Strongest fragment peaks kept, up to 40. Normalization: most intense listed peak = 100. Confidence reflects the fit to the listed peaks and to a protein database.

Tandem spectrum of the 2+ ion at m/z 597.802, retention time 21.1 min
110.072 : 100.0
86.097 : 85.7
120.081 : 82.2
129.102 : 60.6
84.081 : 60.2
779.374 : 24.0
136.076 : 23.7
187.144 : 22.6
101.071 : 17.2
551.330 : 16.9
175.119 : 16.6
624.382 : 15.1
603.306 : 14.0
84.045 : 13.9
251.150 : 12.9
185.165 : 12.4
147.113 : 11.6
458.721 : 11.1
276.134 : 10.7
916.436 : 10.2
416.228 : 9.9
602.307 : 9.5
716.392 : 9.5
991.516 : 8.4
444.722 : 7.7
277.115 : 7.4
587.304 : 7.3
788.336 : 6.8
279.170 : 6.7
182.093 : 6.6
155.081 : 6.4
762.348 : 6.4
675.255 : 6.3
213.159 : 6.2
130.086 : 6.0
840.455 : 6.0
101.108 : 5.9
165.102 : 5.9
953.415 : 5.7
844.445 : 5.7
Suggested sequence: KLENMYHLF
Confidence: tentative, 40%
Lower-ranked matches: n/a
Identified fragments: y2 (279.17), y3 (416.23), y7 (953.42), b6 (779.37), b7 (916.44), b7 2+ (458.72), b6-NH3 (762.35), a1 (101.11), int HL (251.15), E-H2O immonium (84.05), K-NH3 immonium (84.08), L/I immonium (86.10), H immonium (110.07), F immonium (120.08), Y immonium (136.08)

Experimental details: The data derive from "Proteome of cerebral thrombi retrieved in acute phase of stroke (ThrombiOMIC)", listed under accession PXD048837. In terms of species, the sample is from Homo sapiens. Sample conditions: material: cerebral thrombus; clinical group: acute ischemic stroke with large vessel occlusion; treatment: mechanical thrombectomy; extract: gel portion 130-40 kDa, in-gel tryptic digest. Protease used: trypsin. Recorded with HCD fragmentation (instrument: Q Exactive).